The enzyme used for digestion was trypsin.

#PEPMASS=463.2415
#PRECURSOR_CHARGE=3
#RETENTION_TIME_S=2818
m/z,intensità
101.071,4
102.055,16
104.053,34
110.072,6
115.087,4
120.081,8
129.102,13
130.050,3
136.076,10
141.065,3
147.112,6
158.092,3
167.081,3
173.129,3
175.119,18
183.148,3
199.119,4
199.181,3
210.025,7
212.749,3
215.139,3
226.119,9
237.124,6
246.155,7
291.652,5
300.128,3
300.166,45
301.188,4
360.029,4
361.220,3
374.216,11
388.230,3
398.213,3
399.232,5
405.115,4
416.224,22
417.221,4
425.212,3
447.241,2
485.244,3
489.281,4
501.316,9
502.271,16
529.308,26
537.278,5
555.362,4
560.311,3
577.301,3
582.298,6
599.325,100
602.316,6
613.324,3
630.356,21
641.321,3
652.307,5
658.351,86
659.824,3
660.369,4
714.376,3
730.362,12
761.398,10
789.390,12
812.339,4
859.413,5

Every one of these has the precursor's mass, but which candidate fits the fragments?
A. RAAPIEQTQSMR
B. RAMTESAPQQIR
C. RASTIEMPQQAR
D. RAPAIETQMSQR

Answer C: RASTIEMPQQAR. Number of matched b and y ions: 1 for A, 1 for B, 14 for C and 1 for D.

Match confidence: 99%
Peak annotations: imm(Q) = 101.071, imm(E) = 102.055, imm(M) = 104.053, b3++ = 158.092, y1+ = 175.119, TI internal = 215.139, PQ internal = 226.119, y2+ = 246.155, y5-NH3++ = 291.652, y5++ = 300.166, y3+ = 374.216, a4+ = 388.230, b4-H2O+ = 398.213, b4+ = 416.224, PQQA internal = 425.212, y4-NH3+ = 485.244, a5+ = 501.316, y4+ = 502.271, b5+ = 529.308, y9++ = 537.278, y5-NH3+ = 582.298, y5+ = 599.325, a6+ = 630.356, b6-NH3+ = 641.321, b6+ = 658.351, y6+ = 730.362, a7+ = 761.398, b7+ = 789.390, y7+ = 859.413